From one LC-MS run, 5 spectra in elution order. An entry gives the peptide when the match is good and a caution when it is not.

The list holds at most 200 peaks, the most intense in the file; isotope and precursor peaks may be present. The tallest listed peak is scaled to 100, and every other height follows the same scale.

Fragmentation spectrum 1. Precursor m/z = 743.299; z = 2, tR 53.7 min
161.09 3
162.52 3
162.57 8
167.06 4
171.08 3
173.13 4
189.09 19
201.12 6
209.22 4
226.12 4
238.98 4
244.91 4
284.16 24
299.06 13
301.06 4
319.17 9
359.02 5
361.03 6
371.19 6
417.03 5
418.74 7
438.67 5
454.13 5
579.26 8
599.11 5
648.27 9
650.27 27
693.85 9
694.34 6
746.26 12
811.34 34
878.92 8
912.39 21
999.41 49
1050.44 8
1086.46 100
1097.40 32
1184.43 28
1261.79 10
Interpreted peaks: y10-H3PO4 at 1086.46; y9-H3PO4 at 999.41; y7-H3PO4 at 811.34; y9 at 1097.40; y10 at 1184.43; b3-H2O at 284.16; y8-H3PO4 at 912.39; b2 at 189.09; y6 at 746.26; y6-H3PO4 at 648.27; y3 at 319.17; y5 at 579.26; b4-H2O at 371.19; int. SL at 201.12; int. SL-CO at 173.13; a2 at 161.09; b2-H2O at 171.08
Top candidate: TSLSSTYS(+79.97)MEGSR (99%)
Modifications: phosphorylation on S8 | Molecular formula: C56H93N16O27PS

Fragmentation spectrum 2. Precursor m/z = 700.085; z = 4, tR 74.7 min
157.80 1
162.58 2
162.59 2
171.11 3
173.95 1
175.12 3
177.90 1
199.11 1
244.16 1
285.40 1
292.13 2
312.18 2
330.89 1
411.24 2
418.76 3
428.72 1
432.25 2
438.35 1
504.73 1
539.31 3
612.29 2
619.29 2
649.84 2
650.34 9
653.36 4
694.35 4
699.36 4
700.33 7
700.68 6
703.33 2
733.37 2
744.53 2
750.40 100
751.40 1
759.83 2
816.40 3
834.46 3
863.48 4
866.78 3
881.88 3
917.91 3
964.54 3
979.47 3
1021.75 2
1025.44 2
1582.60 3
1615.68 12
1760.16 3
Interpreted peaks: y6 at 750.40; b14 at 1615.68; y5 at 653.36; y7 at 863.48; y4 at 539.31; y1 at 175.12; y8 at 964.54; b15 2+ at 881.88; y6-NH3 at 733.37; y7 2+ at 432.25; y3 at 411.24; y2 at 312.18; y6 isotope at 751.40
Top candidate: TM(+15.99)KSEDSEDKQ(+0.98)YVGFATLPNQVHR (65%); or TM(+15.99)KSEDSEDKQYVGFATLPNQVHR via the M+1 peak (25%)
Either deamidation, or the instrument picked a heavier isotope.

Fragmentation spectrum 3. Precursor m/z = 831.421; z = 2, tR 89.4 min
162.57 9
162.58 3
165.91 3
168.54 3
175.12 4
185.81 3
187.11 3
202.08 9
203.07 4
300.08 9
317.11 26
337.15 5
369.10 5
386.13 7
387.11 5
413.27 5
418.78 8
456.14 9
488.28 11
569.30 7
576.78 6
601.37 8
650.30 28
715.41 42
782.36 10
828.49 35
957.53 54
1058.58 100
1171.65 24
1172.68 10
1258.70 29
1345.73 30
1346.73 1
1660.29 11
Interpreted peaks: y9 at 1058.58; y8 at 957.53; y6 at 715.41; y12 at 1345.73; y11 at 1258.70; b3 at 317.11; y4 at 488.28; b3-NH3 at 300.08; b2 at 202.08; y5 at 601.37; b4-H2O at 386.13; b4-NH3 at 387.11; int. DS at 203.07; y12 isotope at 1346.73
Top candidate: SNDSSLTE(+14.02)VNLNNIK (60%)

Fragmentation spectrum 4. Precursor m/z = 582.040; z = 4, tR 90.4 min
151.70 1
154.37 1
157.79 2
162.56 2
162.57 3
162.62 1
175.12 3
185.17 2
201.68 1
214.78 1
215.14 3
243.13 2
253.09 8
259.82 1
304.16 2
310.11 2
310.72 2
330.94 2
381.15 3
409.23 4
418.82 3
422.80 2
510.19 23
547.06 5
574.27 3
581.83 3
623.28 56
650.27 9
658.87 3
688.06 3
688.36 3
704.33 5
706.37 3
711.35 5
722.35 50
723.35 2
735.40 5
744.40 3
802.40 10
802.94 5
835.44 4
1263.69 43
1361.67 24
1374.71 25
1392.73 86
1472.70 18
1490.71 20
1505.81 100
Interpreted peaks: y14-H3PO4 at 1505.81; y13-H3PO4 at 1392.73; b6 at 623.28; b7 at 722.35; y12-H3PO4 at 1263.69; y12 at 1361.67; b5 at 510.19; y13 at 1490.71; y13-H2O at 1472.70; y14 2+ at 802.40; b2 at 253.09; y7 at 711.35; b7-H2O at 704.33; y3 at 409.23; b8 at 835.44; y1 at 175.12; b4 at 381.15; y10 2+ at 574.27; int. TL at 215.14; b3 at 310.11; b7 isotope at 723.35; int. EI at 243.13
Top candidate: DHGAEIVIETLRLS(+79.97)GGTSPHR (80%); or DHGAEIVIETLRLSGGTS(+79.97)PHR (10%)
Same sequence; the site is what is uncertain.

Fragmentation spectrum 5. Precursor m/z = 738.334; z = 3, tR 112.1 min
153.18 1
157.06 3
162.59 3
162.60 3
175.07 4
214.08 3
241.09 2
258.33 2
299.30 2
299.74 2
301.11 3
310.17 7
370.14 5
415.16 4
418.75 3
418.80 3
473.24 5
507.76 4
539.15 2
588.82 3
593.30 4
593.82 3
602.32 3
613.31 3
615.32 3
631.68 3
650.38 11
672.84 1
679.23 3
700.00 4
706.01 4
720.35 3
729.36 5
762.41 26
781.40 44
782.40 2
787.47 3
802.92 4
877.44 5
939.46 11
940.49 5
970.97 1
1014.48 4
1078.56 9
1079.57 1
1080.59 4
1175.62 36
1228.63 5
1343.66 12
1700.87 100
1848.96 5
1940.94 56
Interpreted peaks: y15 at 1700.87; y18-H3PO4 at 1940.94; y7 at 762.41; y12 at 1343.66; y2 at 310.17; y11 at 1228.63; y8 at 877.44; int. PFLD at 473.24; b5-H3PO4 at 415.16; b2 at 175.07; y9 2+ at 507.76; y19-H3PO4 2+ at 1014.48; b2-H2O at 157.06; b4-H3PO4 at 301.11; b3-H2O at 214.08; y18-H3PO4 2+ at 970.97
Top candidate: SSGS(+79.97)NPFLDITHDPNAAVYK (65%); or SS(+79.97)GSNPFLDITHDPNAAVYK (15%); or S(+79.97)SGSNPFLDITHDPNAAVYK (15%)
Same sequence; the site is what is uncertain.

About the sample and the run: Sample origin: Carassius carassius. Sample details: material: brain; extract: phosphopeptides (TiO2 enrichment). The protein sample was treated with trypsin for digestion. Which instrument? Q Exactive.